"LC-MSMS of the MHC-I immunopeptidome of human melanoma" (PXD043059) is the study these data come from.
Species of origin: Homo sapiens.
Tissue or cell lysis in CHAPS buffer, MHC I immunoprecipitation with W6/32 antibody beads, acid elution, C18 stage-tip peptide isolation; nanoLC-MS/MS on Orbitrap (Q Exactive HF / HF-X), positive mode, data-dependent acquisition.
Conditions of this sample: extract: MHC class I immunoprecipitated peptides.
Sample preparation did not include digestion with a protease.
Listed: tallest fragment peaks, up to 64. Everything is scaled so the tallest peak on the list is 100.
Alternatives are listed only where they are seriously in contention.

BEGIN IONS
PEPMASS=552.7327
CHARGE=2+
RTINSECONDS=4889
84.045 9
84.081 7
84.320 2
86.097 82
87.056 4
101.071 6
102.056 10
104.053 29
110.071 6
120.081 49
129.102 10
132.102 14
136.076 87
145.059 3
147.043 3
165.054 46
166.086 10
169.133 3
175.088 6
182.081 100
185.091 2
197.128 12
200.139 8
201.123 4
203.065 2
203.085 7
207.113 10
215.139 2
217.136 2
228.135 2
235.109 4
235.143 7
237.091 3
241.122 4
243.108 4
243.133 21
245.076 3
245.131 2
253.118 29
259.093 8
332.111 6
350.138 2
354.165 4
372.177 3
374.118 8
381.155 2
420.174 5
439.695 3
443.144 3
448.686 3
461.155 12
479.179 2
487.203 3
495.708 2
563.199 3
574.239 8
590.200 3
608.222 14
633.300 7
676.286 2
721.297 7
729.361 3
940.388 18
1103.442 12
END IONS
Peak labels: 182.08: y1; 253.12: y2; 235.11: b2; 350.14: b3; 479.18: b4; 608.22: b5; 721.30: b6; 590.20: b5-H2O; 207.11: a2; 203.07: int(SD); 203.09: int(MA); 215.14: int(EI-CO); 217.14: int(IM-CO); 243.13: int(EI); 245.08: int(DE); 245.13: int(IM); 259.09: int(EE); 332.11: int(SDE); 354.17: int(EEI-H2O); 372.18: int(EEI); 374.12: int(DEE); 461.16: int(SDEE); 487.20: int(DEEI); 84.05: Imm-E-H2O; 86.10: Imm-L/I; 102.06: Imm-E; 104.05: Imm-M; 120.08: Imm-F; 136.08: Imm-Y
Call: FSDEEIMAY (prob. 0.99)
Chemical formula: C49H69N9O18S
Theoretical neutral mass: 1103.4481 Da
Mass error: +2.5 ppm
Matched intensity: 69%
Source protein: Protein CLEC16A (CLEC16A, Q2KHT3)
Residues: 133-141
Measured neutral mass: 1103.451 Da